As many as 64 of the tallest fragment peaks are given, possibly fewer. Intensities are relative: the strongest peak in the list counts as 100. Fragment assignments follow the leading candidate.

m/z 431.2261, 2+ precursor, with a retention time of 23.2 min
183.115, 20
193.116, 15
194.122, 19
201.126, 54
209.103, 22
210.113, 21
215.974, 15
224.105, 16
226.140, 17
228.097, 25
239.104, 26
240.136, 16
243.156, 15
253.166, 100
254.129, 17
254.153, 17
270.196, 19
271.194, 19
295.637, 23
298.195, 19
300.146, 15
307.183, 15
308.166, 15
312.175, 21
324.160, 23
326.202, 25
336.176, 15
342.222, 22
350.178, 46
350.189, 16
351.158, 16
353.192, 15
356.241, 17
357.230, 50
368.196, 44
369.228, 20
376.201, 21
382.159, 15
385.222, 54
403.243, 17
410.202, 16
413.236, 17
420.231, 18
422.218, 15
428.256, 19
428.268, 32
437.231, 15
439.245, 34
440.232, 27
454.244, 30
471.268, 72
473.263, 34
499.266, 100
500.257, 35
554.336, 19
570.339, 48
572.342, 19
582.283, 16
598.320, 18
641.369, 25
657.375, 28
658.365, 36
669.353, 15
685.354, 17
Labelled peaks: 385.222 b3, 499.266 b4, 598.320 b5, 685.354 b6, 308.166 y6-H2O^2+, 368.196 b3-NH3, 201.126 a2, 357.230 a3, 471.268 a4, 570.339 a5, 422.218 p-H2O^2+
Leading candidate: DLRNVSTG
Reliability: medium
Observed mass: 860.438 Da

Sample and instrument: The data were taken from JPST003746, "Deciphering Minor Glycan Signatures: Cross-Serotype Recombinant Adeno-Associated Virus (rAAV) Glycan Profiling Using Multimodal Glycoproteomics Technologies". Experimental condition: organism: adeno-associated virus (recombinant vector); material: purified recombinant AAV vector preparation. Digestion enzyme: Asp-N. The data come from timsTOF fleX MALDI-2.